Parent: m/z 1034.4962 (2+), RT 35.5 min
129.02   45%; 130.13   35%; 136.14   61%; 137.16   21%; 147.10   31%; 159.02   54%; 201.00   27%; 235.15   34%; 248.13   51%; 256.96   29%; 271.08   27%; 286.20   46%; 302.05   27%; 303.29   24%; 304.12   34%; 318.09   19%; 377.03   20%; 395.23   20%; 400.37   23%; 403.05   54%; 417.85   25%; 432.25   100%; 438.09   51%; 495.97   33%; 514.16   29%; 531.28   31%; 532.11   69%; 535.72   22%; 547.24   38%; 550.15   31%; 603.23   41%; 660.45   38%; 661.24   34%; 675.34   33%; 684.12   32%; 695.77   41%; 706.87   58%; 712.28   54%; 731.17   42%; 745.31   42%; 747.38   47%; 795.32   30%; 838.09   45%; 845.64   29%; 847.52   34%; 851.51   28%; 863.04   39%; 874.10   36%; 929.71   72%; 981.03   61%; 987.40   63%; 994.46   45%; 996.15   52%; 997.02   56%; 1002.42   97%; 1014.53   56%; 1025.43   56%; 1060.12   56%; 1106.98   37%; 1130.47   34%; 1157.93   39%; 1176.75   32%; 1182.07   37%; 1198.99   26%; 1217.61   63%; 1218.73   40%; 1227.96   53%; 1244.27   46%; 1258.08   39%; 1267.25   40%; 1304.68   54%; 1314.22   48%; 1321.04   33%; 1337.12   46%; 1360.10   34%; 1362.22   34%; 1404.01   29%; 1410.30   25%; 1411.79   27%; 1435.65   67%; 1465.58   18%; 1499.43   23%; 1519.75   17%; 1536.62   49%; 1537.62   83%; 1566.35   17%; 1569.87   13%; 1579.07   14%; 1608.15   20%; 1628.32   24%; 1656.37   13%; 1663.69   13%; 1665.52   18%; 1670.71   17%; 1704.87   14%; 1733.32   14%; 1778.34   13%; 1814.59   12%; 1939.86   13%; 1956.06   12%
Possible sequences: {"TSDVETMSSQSALALDERK": 0.99}
Elemental formula: C83H142N24O35S | Theoretical neutral mass: 2066.9790 Da | Error: -0.6 ppm | Matched intensity: 27% | Cleavages seen: 13 of 18 | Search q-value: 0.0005 | Organism: Mus musculus | Precursor neutral mass: 2066.978 Da | Residues whose order the peaks leave open: T1-D3, S11-L13, E17-R18
Peak assignments: 147.10 is y1 | 432.25 is y3 | 547.24 is y4 | 660.45 is y5 | 731.17 is y6 | 1002.42 is y9 | 1130.47 is y10 | 1217.61 is y11 | 1304.68 is y12 | 1435.65 is y13 | 1536.62 is y14 | 1665.52 is y15 | 304.12 is b3 | 403.05 is b4 | 532.11 is b5 | 851.51 is b8 | 129.02 is y1-H2O | 1519.75 is y14-NH3 | 514.16 is b5-H2O | 1025.43 is prec-H2O++ | 1218.73 is y11 13C

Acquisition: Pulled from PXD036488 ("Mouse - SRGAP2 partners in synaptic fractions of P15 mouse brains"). The sample was prepared from Mus musculus. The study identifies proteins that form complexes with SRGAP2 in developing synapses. Experimental condition: strain: Swiss; material: brain synaptic membrane fraction; time: postnatal day 15; extract: co-immunoprecipitation, on-bead tryptic digest. The digestion used trypsin. The measurements used Orbitrap Fusion as the mass spectrometer and HCD for fragmentation. MS2 resolution: low (0.5 m/z tolerance).